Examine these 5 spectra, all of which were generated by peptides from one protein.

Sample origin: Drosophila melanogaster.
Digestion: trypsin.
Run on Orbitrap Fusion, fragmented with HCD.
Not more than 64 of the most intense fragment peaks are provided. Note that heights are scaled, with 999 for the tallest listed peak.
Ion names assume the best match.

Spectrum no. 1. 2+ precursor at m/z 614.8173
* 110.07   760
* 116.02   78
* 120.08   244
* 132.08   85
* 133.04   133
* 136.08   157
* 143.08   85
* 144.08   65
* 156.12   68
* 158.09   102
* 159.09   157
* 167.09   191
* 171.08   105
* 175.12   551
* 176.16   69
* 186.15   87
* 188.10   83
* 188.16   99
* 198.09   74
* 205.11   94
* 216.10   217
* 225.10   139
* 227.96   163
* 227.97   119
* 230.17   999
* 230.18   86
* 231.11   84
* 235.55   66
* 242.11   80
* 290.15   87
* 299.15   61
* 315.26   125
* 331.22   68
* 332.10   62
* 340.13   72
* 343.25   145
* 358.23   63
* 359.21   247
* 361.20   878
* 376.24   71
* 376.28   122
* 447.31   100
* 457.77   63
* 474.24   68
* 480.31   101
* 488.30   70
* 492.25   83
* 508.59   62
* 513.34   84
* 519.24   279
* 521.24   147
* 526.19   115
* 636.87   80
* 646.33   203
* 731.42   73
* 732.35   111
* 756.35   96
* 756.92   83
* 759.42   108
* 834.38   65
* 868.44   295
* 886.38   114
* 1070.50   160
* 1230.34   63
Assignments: 175.12 -> y1 +R, 361.20 -> y2 +W, 886.38 -> y7, 343.25 -> b1 +(tmt)-I, 480.31 -> b2 +H, 868.44 -> b6, 158.09 -> y1-17, 315.26 -> a1, 110.07 -> immonium H, 159.09 -> immonium W, 230.17 -> whole tag
Assignment: (tmt)-IHSEGDWR
How sure: fairly confident

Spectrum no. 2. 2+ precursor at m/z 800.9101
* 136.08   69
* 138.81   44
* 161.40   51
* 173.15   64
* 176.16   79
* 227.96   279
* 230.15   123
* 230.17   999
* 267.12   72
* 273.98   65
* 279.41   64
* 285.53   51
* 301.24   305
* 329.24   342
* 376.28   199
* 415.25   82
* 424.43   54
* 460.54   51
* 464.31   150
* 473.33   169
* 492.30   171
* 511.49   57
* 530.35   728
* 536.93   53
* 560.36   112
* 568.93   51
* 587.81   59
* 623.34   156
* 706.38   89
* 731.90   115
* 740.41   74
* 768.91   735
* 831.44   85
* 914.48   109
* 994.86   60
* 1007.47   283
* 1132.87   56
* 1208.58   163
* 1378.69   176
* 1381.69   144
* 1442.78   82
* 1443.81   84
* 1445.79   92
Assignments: 376.28 -> y1 +K(tmt), 473.33 -> y2 +P, 530.35 -> y3 +G, 831.44 -> y6 +GED, 329.24 -> b1 +(tmt)-V, 492.30 -> b2 +Y, 623.34 -> b3 +M, 914.48 -> y7-64, 1208.58 -> y9-64, 706.38 -> b4-64, 1007.47 -> b7-64, 301.24 -> a1, 464.31 -> a2, 768.91 -> prec-64(2+), 136.08 -> immonium Y, 230.17 -> whole tag
Assignment: (tmt)-VYMM(ox)GEDGPK(tmt)
How sure: confident

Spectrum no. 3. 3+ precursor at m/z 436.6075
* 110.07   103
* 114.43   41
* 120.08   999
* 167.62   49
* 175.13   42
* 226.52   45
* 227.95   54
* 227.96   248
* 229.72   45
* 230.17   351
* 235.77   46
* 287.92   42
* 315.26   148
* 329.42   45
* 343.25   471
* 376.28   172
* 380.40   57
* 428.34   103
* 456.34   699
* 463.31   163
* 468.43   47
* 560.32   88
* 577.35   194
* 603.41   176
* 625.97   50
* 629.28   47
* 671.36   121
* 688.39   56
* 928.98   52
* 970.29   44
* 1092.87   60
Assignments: 376.28 -> y1 +K(tmt), 463.31 -> y2 +S, 577.35 -> y3 +N, 343.25 -> b1 +(tmt)-L, 456.34 -> b2 +I, 603.41 -> b3 +F, 560.32 -> y3-17, 688.39 -> y4-17, 315.26 -> a1, 428.34 -> a2, 120.08 -> immonium F, 230.17 -> whole tag
Assignment: (tmt)-LIFQNSK(tmt)
How sure: confident

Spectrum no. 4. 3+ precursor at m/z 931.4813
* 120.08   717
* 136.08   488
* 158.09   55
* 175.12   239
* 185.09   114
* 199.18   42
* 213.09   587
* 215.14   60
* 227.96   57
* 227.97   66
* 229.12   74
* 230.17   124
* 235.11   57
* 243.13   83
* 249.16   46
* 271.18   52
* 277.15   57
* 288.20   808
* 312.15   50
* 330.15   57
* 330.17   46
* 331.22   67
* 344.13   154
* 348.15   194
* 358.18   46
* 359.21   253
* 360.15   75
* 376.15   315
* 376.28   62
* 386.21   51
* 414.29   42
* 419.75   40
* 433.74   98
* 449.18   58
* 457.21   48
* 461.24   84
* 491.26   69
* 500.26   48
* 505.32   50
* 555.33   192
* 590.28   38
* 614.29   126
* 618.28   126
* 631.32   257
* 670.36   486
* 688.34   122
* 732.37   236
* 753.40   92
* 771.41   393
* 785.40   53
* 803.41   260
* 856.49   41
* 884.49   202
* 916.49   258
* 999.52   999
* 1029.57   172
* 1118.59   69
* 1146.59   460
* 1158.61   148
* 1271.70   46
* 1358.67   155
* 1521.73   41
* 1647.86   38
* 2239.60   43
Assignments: 175.12 -> y1 +R, 288.20 -> y2 +L, 631.32 -> y5 +PMD, 732.37 -> y6 +T, 803.41 -> y7 +A, 916.49 -> y8 +I, 1029.57 -> y9 +I, 1158.61 -> y10 +E, 1271.70 -> y11 +L, 359.21 -> b1 +(tmt)-E, 555.33 -> b3 +PV, 670.36 -> b4 +D, 771.41 -> b5 +T, 884.49 -> b6 +I, 999.52 -> b7 +D, 1146.59 -> b8 +F, 1358.67 -> b10 +PD, 1521.73 -> b11 +Y, 158.09 -> y1-17, 271.18 -> y2-17, 386.21 -> y3-17, 614.29 -> y5-17, 358.18 -> y6-17(2+), 785.40 -> y7-18, 753.40 -> b5-18, 331.22 -> a1, 856.49 -> a6, 1118.59 -> a8, 185.09 -> PD-28 internal, 213.09 -> PD internal, 215.14 -> TI internal, 229.12 -> ID internal, 243.13 -> LE internal, 249.16 -> YL-28 internal, 277.15 -> YL internal, 312.15 -> PVD internal, 330.15 -> TPM internal, 330.17 -> DTI internal, 344.13 -> PMD internal, 360.15 -> DFP internal, 376.15 -> PDY internal, 457.21 -> PMDL internal, 618.28 -> PDYLE internal, 120.08 -> immonium F, 136.08 -> immonium Y, 230.17 -> whole tag
Assignment: (tmt)-EPVDTIDFPDYLEIIATPMDLR
How sure: confident

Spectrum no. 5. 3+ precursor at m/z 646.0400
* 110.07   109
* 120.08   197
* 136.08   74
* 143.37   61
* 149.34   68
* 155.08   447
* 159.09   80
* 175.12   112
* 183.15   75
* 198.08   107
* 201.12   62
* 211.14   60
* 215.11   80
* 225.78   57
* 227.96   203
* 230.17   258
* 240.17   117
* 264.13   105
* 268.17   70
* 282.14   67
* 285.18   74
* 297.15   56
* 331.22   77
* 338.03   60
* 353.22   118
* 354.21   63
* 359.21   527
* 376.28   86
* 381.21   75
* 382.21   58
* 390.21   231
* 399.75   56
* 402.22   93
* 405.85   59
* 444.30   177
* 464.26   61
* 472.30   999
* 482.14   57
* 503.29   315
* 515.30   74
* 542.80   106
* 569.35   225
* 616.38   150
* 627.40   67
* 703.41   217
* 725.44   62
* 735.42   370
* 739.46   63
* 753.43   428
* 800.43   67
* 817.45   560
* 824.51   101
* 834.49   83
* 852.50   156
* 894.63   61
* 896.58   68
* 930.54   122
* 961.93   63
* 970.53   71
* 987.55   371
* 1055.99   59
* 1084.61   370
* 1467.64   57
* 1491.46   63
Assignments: 175.12 -> y1 +R, 390.21 -> y4 +GTG, 503.29 -> y5 +L, 616.38 -> y6 +L, 703.41 -> y7 +S, 817.45 -> y8 +N, 930.54 -> y9 +I, 987.55 -> y10 +G, 1084.61 -> y11 +P, 542.80 -> y11(2+), 359.21 -> b1 +(tmt)-E, 472.30 -> b2 +L, 569.35 -> b3 +P, 753.43 -> b5 +PS, 852.50 -> b6 +V, 215.11 -> y2-17, 800.43 -> y8-17, 970.53 -> y10-17, 735.42 -> b5-18, 834.49 -> b6-18, 331.22 -> a1, 444.30 -> a2, 725.44 -> a5, 824.51 -> a6, 155.08 -> PG internal, 183.15 -> LP-28 internal, 201.12 -> SL internal, 211.14 -> LP internal, 264.13 -> PPS-18 internal, 268.17 -> PGI internal, 282.14 -> PPS internal, 381.21 -> PPSV internal, 382.21 -> PGIN internal, 230.17 -> whole tag
Assignment: (tmt)-ELPPSVPGINSLLGTGR
How sure: confident

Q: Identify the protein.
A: BRWD3 (BRWD3, Q9VC96).